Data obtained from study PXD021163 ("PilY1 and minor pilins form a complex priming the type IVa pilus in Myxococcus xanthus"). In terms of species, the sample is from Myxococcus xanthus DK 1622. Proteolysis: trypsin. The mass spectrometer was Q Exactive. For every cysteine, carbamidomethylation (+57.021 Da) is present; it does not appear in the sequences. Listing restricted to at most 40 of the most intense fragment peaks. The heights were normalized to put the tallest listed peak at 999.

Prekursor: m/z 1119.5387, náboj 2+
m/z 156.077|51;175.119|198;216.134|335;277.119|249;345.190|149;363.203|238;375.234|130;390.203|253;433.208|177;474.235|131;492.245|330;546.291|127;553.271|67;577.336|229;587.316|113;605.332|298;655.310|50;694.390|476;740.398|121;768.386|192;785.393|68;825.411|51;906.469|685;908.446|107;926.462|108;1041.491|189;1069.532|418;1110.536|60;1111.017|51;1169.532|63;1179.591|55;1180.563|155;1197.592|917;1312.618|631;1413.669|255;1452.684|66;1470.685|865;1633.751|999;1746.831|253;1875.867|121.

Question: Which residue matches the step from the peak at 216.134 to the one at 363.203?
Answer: A residue mass of 147.068, that of phenylalanine (F), matches the observed gap of 147.069.

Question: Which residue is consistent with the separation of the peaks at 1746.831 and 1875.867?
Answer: Gap of 129.036 observed, consistent with residue mass 129.043 for glutamate (E).

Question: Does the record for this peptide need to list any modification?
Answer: Yep: deamidation on N9.

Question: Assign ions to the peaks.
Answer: 175.12 [y1], 216.13 [b2], 277.12 [int FE], 345.19 [b3-H2O], 363.20 [b3], 375.23 [y3], 390.20 [int FEI], 474.24 [b4-H2O], 492.25 [b4], 577.34 [a5], 587.32 [b5-H2O], 605.33 [b5], 694.39 [y6], 740.40 [a6], 768.39 [b6], 825.41 [b7], 906.47 [y8], 908.45 [b8-H2O], 926.46 [b8], 1041.49 [b9], 1069.53 [y9], 1110.54 [parent-H2O 2+], 1111.02 [parent-NH3 2+], 1179.59 [y10-H2O], 1180.56 [y10-NH3], 1197.59 [y10], 1312.62 [y11], 1413.67 [y12], 1452.68 [y13-H2O], 1470.69 [y13], 1633.75 [y14], 1746.83 [y15], 1875.87 [y16]

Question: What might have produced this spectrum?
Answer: SKFEIYGTN(deam)QYPDATFSLR [confident, 99%]

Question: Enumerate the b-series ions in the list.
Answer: b2, b3, b4, b5, b6, b7, b8 and b9.

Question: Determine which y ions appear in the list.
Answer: y1, y3, y6, y8, y9, y10, y11, y12, y13, y14, y15 and y16.